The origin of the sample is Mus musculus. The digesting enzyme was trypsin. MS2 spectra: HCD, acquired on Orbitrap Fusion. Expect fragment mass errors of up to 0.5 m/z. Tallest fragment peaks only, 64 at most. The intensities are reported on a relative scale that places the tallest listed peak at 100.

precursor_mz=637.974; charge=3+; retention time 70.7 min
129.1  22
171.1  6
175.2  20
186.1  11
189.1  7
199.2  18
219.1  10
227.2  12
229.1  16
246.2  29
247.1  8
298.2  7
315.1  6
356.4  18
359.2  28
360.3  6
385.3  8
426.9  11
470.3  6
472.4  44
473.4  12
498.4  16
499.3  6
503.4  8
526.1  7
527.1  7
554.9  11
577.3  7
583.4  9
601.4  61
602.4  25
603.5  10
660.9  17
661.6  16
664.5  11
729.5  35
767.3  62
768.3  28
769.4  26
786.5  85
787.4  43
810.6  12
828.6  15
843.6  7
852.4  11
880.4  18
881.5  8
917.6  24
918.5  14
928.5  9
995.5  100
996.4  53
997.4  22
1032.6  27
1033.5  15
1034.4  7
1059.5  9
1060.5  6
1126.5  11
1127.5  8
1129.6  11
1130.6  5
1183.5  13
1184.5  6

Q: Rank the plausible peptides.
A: {"ADRFSSCIDMGQELLAR": 0.99}

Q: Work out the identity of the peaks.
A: y1+ (175.2) | y2-NH3+ (229.1) | y2+ (246.2) | a3+ (315.1) | y3+ (359.2) | y3+ isotope (360.3) | y4+ (472.4) | y4+ isotope (473.4) | b9++ (498.4) | b10-H2O++ (554.9) | b5+ (577.3) | y5-H2O+ or b11-H2O++ (583.4) | y5+ (601.4) | y5+ isotope (602.4) | y6+ (729.5) | b7+ (767.3) | b7+ isotope (768.3) | y7+ (786.5) | y7+ isotope (787.4) | b8+ (880.4) | b8+ isotope (881.5) | y8+ (917.6) | y8+ isotope (918.5) | b9+ (995.5) | b9+ isotope (996.4) | y9+ (1032.6) | y9+ isotope (1033.5) | b10+ (1126.5) | b10+ isotope (1127.5) | b11+ (1183.5) | b11+ isotope (1184.5)